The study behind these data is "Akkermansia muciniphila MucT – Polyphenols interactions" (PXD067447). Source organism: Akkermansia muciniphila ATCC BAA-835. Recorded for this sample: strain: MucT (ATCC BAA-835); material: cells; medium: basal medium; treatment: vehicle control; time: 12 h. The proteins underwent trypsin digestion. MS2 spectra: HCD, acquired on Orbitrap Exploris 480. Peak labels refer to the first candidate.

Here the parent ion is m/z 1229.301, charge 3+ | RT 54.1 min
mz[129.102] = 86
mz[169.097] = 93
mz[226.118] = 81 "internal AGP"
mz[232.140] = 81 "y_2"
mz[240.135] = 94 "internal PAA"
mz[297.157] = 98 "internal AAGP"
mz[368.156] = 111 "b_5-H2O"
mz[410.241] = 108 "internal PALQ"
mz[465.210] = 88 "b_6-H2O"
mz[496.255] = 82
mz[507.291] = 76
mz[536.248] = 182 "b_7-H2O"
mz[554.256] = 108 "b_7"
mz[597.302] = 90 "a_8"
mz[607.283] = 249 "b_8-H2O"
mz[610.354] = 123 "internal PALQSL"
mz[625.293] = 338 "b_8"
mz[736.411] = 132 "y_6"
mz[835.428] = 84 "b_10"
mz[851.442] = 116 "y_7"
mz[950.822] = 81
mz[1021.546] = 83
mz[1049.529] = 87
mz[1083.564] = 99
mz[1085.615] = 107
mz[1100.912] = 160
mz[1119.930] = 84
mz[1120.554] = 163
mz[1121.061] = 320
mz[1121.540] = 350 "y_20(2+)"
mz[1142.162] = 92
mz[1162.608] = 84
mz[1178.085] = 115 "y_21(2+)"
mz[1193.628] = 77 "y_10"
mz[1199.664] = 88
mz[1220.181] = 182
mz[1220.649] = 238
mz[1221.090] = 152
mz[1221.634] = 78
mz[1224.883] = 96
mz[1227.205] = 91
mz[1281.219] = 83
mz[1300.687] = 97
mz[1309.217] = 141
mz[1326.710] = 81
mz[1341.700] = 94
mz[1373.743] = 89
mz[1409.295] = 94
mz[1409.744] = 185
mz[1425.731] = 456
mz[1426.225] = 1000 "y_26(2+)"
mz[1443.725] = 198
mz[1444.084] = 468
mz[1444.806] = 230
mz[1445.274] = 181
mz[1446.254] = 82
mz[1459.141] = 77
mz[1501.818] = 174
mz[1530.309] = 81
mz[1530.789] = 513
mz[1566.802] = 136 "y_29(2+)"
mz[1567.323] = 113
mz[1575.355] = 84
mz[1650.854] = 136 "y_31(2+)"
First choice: EGAAGPAAPIPALQSLPLTSCPICSFTLQDYKNVGR (0.90)
Modified residues: none
Chemical formula: C163H261N43O50S2
Theoretical neutral mass: 3684.8644 Da
Matched intensity: 39%
Bond coverage: 10 of 35
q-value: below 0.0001
Organism: Akkermansia muciniphila
Observed mass: 3684.881 Da